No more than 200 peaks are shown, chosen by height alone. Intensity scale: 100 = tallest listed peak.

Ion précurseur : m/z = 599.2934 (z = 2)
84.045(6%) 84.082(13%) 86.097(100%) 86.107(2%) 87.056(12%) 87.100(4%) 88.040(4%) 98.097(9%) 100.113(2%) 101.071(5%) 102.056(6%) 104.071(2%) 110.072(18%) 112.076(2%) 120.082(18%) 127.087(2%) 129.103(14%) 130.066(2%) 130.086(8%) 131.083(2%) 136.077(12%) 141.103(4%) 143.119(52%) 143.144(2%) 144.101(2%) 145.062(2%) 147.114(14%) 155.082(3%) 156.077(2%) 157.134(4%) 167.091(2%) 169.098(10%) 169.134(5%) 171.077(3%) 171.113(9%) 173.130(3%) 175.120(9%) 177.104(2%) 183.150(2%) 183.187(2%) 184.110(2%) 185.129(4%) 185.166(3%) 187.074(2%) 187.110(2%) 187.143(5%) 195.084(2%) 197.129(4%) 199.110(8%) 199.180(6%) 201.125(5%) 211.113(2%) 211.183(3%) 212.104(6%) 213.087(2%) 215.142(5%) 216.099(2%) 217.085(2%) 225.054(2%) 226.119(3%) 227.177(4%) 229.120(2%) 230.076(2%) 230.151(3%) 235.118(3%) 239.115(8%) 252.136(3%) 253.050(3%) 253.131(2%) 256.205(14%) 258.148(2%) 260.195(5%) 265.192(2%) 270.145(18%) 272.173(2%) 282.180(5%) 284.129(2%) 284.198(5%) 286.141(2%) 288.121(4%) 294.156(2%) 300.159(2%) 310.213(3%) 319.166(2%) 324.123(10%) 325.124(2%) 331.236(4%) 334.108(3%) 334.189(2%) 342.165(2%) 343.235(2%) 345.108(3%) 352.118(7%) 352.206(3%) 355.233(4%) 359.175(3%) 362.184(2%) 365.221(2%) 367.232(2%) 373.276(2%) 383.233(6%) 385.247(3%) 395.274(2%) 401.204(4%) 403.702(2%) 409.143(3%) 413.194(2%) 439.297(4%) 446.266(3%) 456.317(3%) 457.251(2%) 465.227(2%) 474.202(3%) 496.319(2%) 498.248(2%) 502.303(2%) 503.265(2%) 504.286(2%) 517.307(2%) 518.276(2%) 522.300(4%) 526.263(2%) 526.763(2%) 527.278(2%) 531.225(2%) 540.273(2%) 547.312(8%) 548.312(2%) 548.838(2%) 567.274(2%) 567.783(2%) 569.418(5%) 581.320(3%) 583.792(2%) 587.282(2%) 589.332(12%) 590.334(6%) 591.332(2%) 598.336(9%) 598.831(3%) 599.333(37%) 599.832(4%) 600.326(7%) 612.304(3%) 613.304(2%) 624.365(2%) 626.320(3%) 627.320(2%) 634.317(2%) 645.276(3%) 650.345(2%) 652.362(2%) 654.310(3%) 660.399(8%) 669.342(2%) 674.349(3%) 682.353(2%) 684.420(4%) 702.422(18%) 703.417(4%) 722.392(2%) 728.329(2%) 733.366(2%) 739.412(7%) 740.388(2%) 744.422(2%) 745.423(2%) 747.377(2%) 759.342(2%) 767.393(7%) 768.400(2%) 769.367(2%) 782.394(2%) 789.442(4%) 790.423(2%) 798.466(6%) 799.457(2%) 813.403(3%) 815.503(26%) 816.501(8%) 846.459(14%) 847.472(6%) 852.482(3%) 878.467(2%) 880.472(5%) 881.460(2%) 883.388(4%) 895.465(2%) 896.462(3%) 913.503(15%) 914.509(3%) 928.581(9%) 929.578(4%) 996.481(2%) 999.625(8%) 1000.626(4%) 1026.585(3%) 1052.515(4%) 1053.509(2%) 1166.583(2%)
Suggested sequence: C[+47.9847]TVGEITDALK, probability 0.70
What each peak is:
ion	m/z
immonium L/I	86.097
y1+	147.114
y8+	846.459
y1-H2O+	129.103
immonium K-NH3	84.082
a3+	324.123
y1-NH3+	130.086
y6+	660.399
y5+	547.312
b3+	352.118
immonium E	102.056
immonium E-H2O	84.045
y2+	260.195
int. TDA	288.121
int. GEIT	401.204
immonium L/I iso1	87.100
immonium D	88.040
y7+	789.442
y3+	331.236
y4+	446.266
b3-H2O+	334.108
b4+	409.143
b2+	253.050
a3+ iso1	325.124
int. TVG	258.148
int. GEI	300.159
y5+ iso1	548.312
a2+	225.054
int. VGE	286.141

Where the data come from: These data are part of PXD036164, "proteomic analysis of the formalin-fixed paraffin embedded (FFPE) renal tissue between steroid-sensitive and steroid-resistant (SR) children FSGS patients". Species: Homo sapiens. FFPE sections deparaffinized (xylene, ethanol series), lysed/reduced/alkylated at 99°C, trypsin digested, C18 desalted; EASY-nLC 1200 C18 75 min gradient on Q Exactive HF-X, DDA, HCD. The sample: material: kidney biopsy, formalin-fixed paraffin-embedded; clinical group: focal segmental glomerulosclerosis (children). Digestion was done with trypsin. Fragmentation was done with HCD.